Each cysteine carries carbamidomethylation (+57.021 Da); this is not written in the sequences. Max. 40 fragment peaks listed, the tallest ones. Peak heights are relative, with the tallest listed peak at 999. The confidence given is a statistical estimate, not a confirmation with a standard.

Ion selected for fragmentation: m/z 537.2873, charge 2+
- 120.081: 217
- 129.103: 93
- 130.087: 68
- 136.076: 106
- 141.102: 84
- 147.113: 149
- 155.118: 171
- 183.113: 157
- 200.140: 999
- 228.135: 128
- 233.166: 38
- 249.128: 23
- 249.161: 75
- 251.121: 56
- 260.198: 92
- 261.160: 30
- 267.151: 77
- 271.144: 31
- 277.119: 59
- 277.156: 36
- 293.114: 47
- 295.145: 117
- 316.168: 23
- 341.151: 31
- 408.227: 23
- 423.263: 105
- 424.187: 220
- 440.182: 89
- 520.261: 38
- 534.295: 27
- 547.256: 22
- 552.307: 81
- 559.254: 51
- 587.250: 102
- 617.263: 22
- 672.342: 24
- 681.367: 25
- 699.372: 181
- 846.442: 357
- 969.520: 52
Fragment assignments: 147.113 y1 +K | 260.198 y2 +I | 423.263 y3 +Y | 552.307 y4 +E | 699.372 y5 +F | 846.442 y6 +F | 228.135 b2 +NI | 129.103 y1-H2O | 130.087 y1-NH3 | 534.295 y4-H2O | 681.367 y5-H2O | 200.140 a2 | 233.166 int. IF-CO | 249.161 int. YI-CO | 261.160 int. IF | 267.151 int. FF-CO | 277.119 int. FE | 277.156 int. YI | 293.114 int. EY | 295.145 int. FF | 408.227 int. IFF | 424.187 int. FFE | 440.182 int. FEY | 587.250 int. FFEY | 120.081 F immonium | 136.076 Y immonium
Candidates, best first:
1) NIFFEYIK (99%)
Modifications: none
Molecular formula: C54H76N10O13
Monoisotopic mass: 1072.5593 Da
Precursor mass error: +0.7 ppm
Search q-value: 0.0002
Measured neutral mass: 1072.560 Da
Stretches of unproven order: N1-I2

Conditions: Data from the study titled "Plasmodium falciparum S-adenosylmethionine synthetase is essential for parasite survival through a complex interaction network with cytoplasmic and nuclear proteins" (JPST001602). Biotin labelling (50 µM); streptavidin bead enrichment; SP3 tryptic digestion; nanoLC on HSS-T3 C18 with a 40-min gradient; Orbitrap Exploris 480 positive-mode DDA Top10; label-free quantification in MaxQuant; three technical replicates. Recorded for this sample: organism: Plasmodium falciparum; strain: NF54; extract: streptavidin pull-down of biotinylated proteins; method: nanoLC-MS/MS Orbitrap Exploris 480 DDA positive mode. The proteins were cleaved with trypsin. Fragmentation used: HCD.